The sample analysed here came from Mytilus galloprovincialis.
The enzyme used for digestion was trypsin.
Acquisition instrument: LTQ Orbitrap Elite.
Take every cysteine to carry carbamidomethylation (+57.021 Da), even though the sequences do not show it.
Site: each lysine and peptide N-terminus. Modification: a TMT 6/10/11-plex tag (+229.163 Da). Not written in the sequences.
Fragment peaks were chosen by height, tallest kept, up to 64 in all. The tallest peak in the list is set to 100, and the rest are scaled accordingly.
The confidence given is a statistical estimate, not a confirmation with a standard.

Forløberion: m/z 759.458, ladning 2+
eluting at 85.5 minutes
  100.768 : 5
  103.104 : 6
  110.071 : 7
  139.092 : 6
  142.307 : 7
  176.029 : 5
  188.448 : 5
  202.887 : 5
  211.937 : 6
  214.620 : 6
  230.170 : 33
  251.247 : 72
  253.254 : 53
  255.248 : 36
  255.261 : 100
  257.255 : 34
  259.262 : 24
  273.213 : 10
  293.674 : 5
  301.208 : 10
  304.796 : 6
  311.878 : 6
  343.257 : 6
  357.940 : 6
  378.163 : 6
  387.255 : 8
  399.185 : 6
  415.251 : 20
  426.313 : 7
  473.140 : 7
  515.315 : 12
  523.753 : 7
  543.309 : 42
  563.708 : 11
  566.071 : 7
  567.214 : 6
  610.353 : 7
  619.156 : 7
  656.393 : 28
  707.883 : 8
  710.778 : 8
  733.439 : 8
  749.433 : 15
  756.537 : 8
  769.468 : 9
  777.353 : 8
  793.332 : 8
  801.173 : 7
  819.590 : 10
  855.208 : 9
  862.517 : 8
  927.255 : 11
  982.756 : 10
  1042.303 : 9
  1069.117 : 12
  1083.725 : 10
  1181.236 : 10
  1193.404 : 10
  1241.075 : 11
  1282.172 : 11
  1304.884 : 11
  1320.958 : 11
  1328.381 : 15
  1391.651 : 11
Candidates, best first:
* ANQIISNATK	high
Matched intensity: 22% | Source protein: Phosphoacetylglucosamine mutase (MGAL_10B002635, A0A8B6DE11) | Protein positions: 433-442 | Protein's organism: Mytilus galloprovincialis | Neutral mass: 1516.901 Da
Peak assignments: 230.170: tag ion, 273.213: a1, 301.208: b1, 387.255: a2, 415.251: b2, 515.315: a3, 543.309: b3, 656.393: b4, 749.433: y5, 769.468: b5, 862.517: y6